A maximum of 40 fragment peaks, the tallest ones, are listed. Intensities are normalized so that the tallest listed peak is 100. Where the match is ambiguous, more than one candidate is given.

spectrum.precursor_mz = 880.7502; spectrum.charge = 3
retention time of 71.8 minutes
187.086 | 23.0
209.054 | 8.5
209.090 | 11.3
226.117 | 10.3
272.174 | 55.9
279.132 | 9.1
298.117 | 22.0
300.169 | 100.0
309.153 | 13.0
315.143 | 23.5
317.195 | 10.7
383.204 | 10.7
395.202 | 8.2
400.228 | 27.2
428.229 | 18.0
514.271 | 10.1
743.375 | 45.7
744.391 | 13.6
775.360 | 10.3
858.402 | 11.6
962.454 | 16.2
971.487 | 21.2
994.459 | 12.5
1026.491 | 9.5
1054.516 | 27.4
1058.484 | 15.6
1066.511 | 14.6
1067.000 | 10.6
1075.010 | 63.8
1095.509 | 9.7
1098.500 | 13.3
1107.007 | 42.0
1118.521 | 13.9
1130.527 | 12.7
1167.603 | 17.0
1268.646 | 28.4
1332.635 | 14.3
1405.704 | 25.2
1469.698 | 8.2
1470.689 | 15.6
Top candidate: LWQPGAGGMC[Carbamidomethyl]LHTIM[Oxidation]LDQTNPQR
Conf.: almost certain
Chemical formula: C112H178N34O34S3 | Matched intensity: 75% | Bonds covered: 11 of 22 | From protein: Exo-alpha-sialidase (NITMOv2_0447, A0A0K2G7E8) | Position in protein: 173-195
What each peak is:
226.117,internal QP
272.174,a2+
300.169,b2+
315.143,internal WQ
383.204,y3-NH3+
400.228,y3+
428.229,b3+
514.271,y4+
743.375,y6+
858.402,y7+
962.454,y17-CH4SO++
971.487,y8+
994.459,y17++
1026.491,y19-CH4SO++
1054.516,y9-CH4SO+
1058.484,y19++
1075.010,y20-CH4SO++
1098.500,y20-NH3++
1107.007,y20++
1118.521,y9+
1167.603,y10-CH4SO+
1268.646,y11-CH4SO+
1405.704,y12-CH4SO+
1469.698,y12+

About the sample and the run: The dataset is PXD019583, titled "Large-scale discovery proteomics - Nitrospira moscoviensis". The sample analysed here came from Nitrospira moscoviensis. Sample details: run type: fraction series; strain: M-1; genome: NZ_CP011801.1; material: cells; medium: NOB mineral salts medium with nitrite; setting: membrane bioreactor, steady state; extract: soluble protein fraction, high pH reversed-phase fractionated; fraction: high pH fraction 8. Peptides were produced with trypsin as the protease. The measurements were made on Q Exactive.